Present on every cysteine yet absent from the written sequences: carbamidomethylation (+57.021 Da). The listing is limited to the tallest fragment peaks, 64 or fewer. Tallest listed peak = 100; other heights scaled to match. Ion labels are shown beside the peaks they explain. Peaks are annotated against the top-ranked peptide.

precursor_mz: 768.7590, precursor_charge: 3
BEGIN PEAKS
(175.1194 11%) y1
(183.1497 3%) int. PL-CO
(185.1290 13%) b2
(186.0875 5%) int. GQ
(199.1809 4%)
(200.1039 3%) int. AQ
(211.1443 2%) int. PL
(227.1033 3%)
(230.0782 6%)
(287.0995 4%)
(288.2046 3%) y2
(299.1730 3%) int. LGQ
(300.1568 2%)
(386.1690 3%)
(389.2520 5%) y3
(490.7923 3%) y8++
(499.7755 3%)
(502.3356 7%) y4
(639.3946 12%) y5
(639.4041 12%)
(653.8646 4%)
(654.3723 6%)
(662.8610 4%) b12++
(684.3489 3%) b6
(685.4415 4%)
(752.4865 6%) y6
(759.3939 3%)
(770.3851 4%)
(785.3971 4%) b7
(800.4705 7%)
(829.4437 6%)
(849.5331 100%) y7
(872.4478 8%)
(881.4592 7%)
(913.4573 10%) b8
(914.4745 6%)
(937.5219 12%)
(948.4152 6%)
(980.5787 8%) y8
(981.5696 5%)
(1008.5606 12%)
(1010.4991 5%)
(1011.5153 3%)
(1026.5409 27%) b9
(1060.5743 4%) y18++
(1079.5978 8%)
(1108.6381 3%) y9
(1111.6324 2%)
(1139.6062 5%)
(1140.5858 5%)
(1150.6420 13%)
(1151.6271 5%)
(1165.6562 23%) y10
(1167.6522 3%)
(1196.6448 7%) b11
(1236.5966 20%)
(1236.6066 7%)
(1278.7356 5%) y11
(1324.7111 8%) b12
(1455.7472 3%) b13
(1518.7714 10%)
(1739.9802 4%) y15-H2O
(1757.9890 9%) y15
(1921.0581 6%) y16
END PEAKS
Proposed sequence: LAAQYHTQLLGQMPLHITLR
P(correct): 0.99
PTMs: none; Theoretical neutral mass: 2303.2572 Da; Precursor error: -0.9 ppm; Backbone bonds with an ion: 17 of 19; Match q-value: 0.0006; Measured neutral mass: 2303.255 Da; Order taken from the database: L1-A2, A3-Q4

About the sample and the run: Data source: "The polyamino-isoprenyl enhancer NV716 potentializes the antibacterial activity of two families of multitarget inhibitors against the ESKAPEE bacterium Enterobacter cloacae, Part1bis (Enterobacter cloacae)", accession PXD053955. The material is from Enterobacter cloacae. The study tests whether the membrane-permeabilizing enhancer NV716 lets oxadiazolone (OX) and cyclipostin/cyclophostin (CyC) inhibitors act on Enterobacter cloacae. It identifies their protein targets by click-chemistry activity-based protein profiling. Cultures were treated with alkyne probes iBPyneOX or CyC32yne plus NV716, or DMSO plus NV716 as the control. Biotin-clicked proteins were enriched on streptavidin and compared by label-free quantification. Recorded for this sample: strain: ATCC 23355; material: cell lysate; extract: streptavidin enrichment of click-labelled proteins. Protease: trypsin. MS/MS acquired on Q Exactive Plus. Peaks come from MaxQuant's processed lists, in which most multiply charged fragments are given as 1+.